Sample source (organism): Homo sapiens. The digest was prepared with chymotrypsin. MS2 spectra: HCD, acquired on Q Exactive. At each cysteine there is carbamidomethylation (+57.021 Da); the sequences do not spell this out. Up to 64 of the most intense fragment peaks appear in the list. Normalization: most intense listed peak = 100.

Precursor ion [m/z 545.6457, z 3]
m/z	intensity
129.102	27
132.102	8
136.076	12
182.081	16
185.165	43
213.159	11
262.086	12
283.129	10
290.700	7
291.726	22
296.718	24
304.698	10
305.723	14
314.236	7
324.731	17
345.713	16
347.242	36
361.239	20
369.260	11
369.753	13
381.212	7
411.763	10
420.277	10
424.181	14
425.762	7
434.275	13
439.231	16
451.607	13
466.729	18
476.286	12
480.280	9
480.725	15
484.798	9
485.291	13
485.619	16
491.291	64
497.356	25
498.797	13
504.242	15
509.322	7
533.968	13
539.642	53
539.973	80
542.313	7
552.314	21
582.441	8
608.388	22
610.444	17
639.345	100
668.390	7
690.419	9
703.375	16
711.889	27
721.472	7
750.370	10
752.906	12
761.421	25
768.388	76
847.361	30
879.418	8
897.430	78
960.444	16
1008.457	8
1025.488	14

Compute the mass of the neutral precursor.
In daltons, 1633.915, from (m/z − 1.00728) × 3.

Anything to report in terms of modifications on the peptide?
None.

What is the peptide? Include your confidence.
LVRKIQEESLRTY (prob. 0.99)

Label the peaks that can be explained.
y_1 +Y at 182.081, y_2 +T at 283.129, y_3 +R at 439.231, y_4 +L at 552.314, y_5 +S at 639.345, y_6 +E at 768.388, y_7 +E at 897.430, y_8 +Q at 1025.488, y_11++ +RKI at 711.889, y_12++ +V at 761.421, b_2 +LV at 213.159, b_3 +R at 369.260, b_4 +K at 497.356, b_5 +I at 610.444, b_5++ at 305.723, b_6++ +Q at 369.753, b_7++ +E at 434.275, b_8++ +E at 498.797, b_9++ +S at 542.313, y_6-H2O at 750.370, y_7-H2O at 879.418, y_8-NH3 at 1008.457, y_8-H2O++ at 504.242, y_11-NH3++ at 703.375, y_12-NH3++ at 752.906, b_5-H2O++ at 296.718, b_6-NH3 at 721.472, b_6-NH3++ at 361.239, b_7-NH3++ at 425.762, b_11-NH3++ at 668.390, a_2 at 185.165, a_5 at 582.441, prec-H2O+++ at 539.642, prec-NH3+++ at 539.973, imm Y at 136.076

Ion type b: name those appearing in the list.
b2, b3, b4, b5, b6, b7, b8 and b9.

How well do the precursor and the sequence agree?
From the calculated m/z, 545.6457, an error of +0.1 ppm follows.

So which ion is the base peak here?
m/z 639.345 is assigned as y_5, that is, the last 5 residues (SLRTY), charge 1+.